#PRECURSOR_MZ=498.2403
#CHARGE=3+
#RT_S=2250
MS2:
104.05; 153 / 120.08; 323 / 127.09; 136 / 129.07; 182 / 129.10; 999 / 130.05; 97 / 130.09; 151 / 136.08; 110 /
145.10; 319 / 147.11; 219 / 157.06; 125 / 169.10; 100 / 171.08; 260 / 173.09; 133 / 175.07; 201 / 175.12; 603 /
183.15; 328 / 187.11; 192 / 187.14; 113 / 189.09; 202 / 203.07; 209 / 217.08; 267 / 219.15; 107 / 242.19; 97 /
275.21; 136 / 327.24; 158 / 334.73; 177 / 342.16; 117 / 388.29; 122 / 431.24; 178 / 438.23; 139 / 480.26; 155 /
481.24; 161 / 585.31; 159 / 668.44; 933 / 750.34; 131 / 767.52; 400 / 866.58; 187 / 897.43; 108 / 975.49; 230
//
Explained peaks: {"y(1)-H2O": 129.10, "b(2)": 217.08, "y(8)": 975.49, "y(1)": 147.11, "a(2)": 189.09, "y(1)-NH3": 130.09, "y(2)": 275.21, "y(3)": 388.29}
Candidate: TDSDVDEDDILKK - probable
Modified residues: none | Formula: C61H101N15O28 | Monoisotopic mass: 1491.6940 Da | Error: +3.4 ppm | Intensity explained: 26% | Cleavages seen: 5 of 12 | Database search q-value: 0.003 | Protein: Drebrin-like protein (DPMN_098382, A0A9D4R6M6) | Precursor neutral mass: 1491.699 Da

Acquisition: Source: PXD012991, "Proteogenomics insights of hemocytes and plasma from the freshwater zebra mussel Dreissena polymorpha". The specimen is from Dreissena polymorpha. Enzyme used for proteolysis: trypsin. Analysis was carried out on Q Exactive.